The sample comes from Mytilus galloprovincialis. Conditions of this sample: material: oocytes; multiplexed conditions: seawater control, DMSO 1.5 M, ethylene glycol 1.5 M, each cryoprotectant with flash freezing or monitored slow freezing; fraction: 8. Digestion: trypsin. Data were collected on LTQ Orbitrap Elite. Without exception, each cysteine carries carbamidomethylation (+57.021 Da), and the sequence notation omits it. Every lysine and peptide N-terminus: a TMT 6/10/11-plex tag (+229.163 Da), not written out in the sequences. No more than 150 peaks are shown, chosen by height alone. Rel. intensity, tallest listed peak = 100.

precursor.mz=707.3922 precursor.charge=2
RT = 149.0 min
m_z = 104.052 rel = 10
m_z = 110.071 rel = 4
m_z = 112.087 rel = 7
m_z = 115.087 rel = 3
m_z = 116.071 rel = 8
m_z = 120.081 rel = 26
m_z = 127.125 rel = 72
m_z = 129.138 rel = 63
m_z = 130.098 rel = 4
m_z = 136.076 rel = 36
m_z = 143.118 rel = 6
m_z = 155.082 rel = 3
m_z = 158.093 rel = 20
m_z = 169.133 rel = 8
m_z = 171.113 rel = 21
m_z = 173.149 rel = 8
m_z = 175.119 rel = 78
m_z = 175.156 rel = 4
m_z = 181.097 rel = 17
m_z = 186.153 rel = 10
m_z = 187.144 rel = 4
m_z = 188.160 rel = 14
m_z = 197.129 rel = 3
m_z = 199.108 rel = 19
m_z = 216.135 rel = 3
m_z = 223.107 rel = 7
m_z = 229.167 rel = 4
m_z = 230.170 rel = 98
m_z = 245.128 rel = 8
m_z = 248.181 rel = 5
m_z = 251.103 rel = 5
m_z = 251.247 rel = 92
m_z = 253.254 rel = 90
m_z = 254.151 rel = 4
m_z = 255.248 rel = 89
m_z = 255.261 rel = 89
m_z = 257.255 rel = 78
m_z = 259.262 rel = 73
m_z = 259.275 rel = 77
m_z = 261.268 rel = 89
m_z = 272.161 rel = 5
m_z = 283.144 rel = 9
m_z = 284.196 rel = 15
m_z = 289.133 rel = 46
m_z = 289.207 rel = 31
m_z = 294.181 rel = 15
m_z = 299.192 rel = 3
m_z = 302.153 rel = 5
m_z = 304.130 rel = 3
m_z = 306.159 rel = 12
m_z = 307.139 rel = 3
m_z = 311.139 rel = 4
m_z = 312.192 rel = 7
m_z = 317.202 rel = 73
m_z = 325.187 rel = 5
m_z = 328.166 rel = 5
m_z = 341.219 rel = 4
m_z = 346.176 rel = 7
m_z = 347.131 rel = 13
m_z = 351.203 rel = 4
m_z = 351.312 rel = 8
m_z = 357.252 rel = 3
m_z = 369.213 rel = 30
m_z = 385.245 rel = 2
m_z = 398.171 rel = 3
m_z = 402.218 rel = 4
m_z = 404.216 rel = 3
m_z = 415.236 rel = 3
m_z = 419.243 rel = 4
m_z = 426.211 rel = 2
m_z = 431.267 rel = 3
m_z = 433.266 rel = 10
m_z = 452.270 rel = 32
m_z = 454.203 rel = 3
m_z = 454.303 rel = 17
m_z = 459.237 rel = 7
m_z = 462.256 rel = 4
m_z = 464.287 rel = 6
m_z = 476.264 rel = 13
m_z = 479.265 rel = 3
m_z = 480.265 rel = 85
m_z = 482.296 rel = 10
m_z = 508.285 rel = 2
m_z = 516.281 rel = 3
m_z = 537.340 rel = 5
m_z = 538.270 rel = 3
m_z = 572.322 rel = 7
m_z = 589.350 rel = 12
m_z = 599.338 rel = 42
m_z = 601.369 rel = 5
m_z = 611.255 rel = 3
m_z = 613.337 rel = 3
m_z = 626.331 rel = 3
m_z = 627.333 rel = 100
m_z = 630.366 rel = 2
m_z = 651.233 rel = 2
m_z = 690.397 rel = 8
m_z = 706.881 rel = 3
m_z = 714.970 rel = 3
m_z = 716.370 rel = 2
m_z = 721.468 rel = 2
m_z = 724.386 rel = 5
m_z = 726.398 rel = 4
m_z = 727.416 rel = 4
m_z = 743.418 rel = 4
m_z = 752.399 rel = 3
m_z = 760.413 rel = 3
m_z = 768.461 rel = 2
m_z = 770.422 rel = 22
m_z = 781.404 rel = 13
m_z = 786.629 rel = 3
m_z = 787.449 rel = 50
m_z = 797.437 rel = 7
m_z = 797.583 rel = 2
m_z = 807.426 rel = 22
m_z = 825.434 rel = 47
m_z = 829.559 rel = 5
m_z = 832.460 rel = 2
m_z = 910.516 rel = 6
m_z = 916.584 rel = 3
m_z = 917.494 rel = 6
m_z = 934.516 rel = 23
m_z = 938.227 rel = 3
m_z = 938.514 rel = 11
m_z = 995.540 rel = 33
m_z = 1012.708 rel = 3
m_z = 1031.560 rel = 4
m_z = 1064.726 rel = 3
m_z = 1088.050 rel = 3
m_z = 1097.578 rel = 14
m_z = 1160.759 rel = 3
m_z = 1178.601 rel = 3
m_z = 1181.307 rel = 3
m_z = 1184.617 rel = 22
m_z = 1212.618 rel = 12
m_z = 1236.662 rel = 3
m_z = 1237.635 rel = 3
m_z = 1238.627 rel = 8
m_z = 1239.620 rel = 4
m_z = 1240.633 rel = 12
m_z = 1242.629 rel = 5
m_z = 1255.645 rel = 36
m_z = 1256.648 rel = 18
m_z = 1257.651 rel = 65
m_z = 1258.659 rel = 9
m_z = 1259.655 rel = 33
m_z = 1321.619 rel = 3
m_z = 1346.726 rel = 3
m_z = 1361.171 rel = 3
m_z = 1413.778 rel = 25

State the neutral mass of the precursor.
1412.770 Da, from (m/z − 1.00728) × 2.

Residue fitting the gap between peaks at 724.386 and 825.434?
Gap 101.048: threonine (T), residue mass 101.048.

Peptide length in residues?
The peptide has 10 residues.

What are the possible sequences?
  SYFPTLGLMR (0.99)

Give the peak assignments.
immonium M: 104.052
immonium R-NH3: 112.087
immonium F: 120.081
reporter: 127.125
reporter: 129.138
immonium Y: 136.076
y1-NH3: 158.093
y1: 175.119
cleaved tag: 230.170
internal TLG-H2O: 254.151
internal TLG: 272.161
internal LGL: 284.196
y2-NH3: 289.133
a1: 289.207
internal PTL-H2O: 294.181
internal GLM: 302.153
y2: 306.159
internal PTL: 312.192
b1: 317.202
internal FPT-H2O: 328.166
internal FPT: 346.176
internal PTLG: 369.213
internal TLGL: 385.245
y3-NH3: 402.218
internal LGLM: 415.236
y3: 419.243
a2: 452.270
y4-NH3: 459.237
b2-H2O: 462.256
y4: 476.264
b2: 480.265
internal PTLGL: 482.296
y5-NH3: 572.322
y5: 589.350
a3: 599.338
internal PTLGLM: 613.337
b3: 627.333
y6: 690.397
b4: 724.386
y7-NH3: 770.422
y7: 787.449
a5: 797.437
b5-H2O: 807.426
b5: 825.434
y8-NH3: 917.494
y8: 934.516
b6: 938.514
b7: 995.540
y9: 1097.578
p: 1413.778

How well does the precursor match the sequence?
We calculate m/z 707.3917, so the error is +0.7 ppm.

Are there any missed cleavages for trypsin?
Zero.

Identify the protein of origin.
Cytochrome b-c1 complex subunit 7 (MGAL_10B088253, A0A8B6FTK6), residues 71 to 80.

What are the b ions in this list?
b1, b2, b3, b4, b5, b6 and b7.